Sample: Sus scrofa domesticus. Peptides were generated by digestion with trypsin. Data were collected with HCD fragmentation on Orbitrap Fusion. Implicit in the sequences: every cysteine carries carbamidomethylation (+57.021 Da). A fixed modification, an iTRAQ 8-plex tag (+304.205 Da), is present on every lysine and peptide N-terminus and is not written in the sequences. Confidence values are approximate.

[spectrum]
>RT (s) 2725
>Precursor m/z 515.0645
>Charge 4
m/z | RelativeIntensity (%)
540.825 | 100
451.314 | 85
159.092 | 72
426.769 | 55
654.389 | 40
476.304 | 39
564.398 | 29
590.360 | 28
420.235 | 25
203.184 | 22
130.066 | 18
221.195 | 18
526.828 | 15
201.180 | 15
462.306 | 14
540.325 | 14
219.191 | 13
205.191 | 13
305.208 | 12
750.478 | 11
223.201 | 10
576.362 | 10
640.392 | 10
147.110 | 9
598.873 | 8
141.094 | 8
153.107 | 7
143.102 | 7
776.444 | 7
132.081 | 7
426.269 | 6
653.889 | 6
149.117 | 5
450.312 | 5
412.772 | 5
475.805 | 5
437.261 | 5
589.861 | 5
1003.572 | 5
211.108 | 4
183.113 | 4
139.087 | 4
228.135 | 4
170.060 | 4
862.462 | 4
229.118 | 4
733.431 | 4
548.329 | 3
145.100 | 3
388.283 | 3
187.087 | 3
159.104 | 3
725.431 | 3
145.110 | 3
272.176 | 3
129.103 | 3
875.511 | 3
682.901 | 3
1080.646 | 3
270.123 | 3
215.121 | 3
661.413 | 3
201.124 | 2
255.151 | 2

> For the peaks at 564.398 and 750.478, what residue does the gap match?
Observed 186.080, residue mass 186.079, matched to tryptophan (W).

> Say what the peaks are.
451.314  y1 +K
564.398  y2 +L
750.478  y3 +W
420.235  b1 +D
426.769  b2++ +K
476.304  b3++ +V
1080.646  b4 +E
540.825  b4++
590.360  b5++ +V
654.389  b6++ +Q
201.124  internal VE-CO
211.108  internal VE-H2O
228.135  internal VQ
229.118  internal VE
661.413  internal KVE
159.092  imm. W
305.208  tag ion

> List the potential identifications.
DKVEVQWLK (prob. 99%)

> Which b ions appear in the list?
b1, b2, b3, b4, b5 and b6.

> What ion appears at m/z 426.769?
Ion: b2++. m/z: 426.769. Corresponds to the first 2 residues (DK), charge 2+.

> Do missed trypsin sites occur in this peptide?
The peptide has 1, after K2.

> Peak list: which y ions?
y1, y2 and y3.